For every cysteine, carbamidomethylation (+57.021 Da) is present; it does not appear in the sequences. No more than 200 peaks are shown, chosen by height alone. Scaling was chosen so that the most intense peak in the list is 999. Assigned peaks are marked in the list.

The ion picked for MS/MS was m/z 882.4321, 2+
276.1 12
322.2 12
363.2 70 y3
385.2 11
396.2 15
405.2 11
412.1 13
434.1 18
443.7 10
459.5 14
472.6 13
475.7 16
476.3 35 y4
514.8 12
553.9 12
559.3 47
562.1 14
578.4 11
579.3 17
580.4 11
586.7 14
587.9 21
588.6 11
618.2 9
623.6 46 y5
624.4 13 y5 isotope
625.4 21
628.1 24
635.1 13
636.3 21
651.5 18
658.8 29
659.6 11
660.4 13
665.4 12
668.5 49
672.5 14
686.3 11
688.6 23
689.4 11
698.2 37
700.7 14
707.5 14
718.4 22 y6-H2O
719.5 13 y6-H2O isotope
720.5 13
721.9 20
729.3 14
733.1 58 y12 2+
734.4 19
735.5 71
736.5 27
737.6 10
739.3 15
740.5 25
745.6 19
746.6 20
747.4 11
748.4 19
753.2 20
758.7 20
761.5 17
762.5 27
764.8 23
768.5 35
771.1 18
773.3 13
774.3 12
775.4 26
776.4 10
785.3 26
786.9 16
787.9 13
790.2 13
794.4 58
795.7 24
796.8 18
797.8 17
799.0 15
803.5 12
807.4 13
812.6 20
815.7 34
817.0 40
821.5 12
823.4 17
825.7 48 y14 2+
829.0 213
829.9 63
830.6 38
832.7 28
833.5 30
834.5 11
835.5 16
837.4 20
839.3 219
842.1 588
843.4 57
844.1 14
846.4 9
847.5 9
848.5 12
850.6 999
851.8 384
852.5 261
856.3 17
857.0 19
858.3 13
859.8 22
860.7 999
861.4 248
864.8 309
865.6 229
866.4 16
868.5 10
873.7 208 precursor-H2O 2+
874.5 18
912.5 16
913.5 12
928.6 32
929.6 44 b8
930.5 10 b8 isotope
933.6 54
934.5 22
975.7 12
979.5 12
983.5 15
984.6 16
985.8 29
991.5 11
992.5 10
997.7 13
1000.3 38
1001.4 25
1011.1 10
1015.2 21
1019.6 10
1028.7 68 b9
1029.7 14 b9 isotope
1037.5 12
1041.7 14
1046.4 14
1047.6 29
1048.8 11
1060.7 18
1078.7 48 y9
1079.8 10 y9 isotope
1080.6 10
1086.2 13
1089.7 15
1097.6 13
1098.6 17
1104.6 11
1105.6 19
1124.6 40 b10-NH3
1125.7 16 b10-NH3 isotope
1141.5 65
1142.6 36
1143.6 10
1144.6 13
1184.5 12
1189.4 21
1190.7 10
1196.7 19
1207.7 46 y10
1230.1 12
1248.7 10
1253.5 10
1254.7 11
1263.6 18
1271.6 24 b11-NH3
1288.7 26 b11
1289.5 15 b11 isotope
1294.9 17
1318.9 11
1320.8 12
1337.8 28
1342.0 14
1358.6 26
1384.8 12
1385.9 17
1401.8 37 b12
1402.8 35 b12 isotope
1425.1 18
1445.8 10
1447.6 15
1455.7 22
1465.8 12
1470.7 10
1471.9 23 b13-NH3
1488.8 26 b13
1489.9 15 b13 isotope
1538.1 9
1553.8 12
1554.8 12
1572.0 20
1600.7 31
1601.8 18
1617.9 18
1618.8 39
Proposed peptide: (carb)-ANAEQESRVLM(ox)LSEK
Confidence: 0.40

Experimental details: Organism(s): Bacillus subtilis subsp. subtilis str. 168. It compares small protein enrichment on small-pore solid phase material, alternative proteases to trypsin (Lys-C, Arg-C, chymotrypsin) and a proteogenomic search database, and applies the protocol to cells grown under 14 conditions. Experimental condition: strain: 168 trp+; material: cells; extract: Lys-C digest; method: LTQ Orbitrap Elite, CID. Protein digestion was performed with trypsin. Fragmentation | CID. Fragment m/z values are accurate only to about 0.5.